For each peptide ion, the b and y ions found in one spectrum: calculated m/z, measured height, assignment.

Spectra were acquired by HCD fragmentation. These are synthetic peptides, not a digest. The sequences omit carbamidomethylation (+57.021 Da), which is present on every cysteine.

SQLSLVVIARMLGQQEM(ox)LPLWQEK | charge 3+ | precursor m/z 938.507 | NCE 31
147.113 9 y1
216.098 100 b2
276.155 6 y2
329.182 27 b3
404.214 7 y3
416.214 16 b4
529.298 11 b5
590.293 15 y4
800.430 49 y6
913.514 9 y7
987.500 20 y16++
1044.042 19 y17++
1060.550 15 y8
1093.577 42 y18++
1143.111 35 y19++
1199.653 13 y20++
1243.169 24 y21++
1299.711 25 y22++
1311.782 10 b12
1368.803 7 b13
1502.731 10 y12

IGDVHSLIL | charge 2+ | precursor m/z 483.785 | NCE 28
132.102 52 y1
171.113 7 b2
245.186 17 y2
261.637 1 b5++
286.140 3 b3
305.153 5 b6++
361.695 11 b7++
385.208 1 b4
418.237 2 b8++
522.267 8 b5
582.361 4 y5
609.299 33 b6
681.429 4 y6
722.383 100 b7
796.456 4 y7
835.467 36 b8
853.478 22 y8

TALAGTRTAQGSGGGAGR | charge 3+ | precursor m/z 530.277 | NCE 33
173.092 25 b2
175.119 3 y1
232.140 1 y2
286.176 11 b3
303.178 1 y3
357.213 2 b4
417.220 2 y5
474.242 8 y6
537.774 2 y12++
561.274 4 y7
588.297 6 y13++
615.315 1 b14++
616.808 68 y14++
618.295 9 y8
643.826 7 b15++
652.327 100 y15++
671.383 1 b7
708.869 70 y16++
744.387 6 y17++
746.354 3 y9
817.391 1 y10
843.468 1 b9
918.439 1 y11

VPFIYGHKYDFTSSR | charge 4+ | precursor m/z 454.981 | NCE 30
175.095 2 y3++
175.119 13 y1
197.128 9 b2
225.619 5 y4++
262.151 17 y2
344.197 5 b3
349.183 100 y3
450.231 43 y4
502.246 10 y8++
540.932 1 y13+++
570.775 17 y9++
573.283 20 y14+++
597.299 27 y5
599.286 22 y10++
680.818 55 y11++
712.326 19 y6
737.360 42 y12++
810.894 34 y13++
875.389 35 y7
1003.484 16 y8
1197.565 4 y10

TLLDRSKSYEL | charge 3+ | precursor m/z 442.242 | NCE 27
132.102 14 y1
215.139 11 b2
261.145 2 y2
499.251 9 y8++
532.790 6 b9++
555.793 100 y9++
597.312 4 b10++
612.335 26 y10++